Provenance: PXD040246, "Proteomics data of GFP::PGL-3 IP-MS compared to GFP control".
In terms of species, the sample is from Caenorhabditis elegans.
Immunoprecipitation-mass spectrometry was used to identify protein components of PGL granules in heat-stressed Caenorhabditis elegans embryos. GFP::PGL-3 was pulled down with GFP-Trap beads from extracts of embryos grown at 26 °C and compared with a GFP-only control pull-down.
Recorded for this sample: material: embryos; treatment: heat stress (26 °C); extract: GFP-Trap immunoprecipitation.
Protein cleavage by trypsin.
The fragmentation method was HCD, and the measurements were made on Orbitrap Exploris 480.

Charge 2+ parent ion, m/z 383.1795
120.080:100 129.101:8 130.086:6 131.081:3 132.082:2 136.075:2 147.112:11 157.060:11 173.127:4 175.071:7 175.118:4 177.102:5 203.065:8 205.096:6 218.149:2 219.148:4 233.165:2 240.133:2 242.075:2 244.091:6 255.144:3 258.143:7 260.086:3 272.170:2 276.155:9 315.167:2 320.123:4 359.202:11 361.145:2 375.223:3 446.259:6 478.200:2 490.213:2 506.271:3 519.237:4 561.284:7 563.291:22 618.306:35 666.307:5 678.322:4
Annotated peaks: 120.080 [immonium F], 175.071 [a2], 175.118 [y1], 177.102 [int. GF-CO], 203.065 [b2], 205.096 [int. GF], 242.075 [b3-H2O], 255.144 [y2-NH3], 260.086 [b3], 272.170 [y2], 320.123 [int. DGF], 359.202 [y3], 506.271 [y4], 563.291 [y5], 678.322 [y6]
Best candidate: SDGFSPR - 0.99
Modified residues: none | Share of listed intensity explained: 56% | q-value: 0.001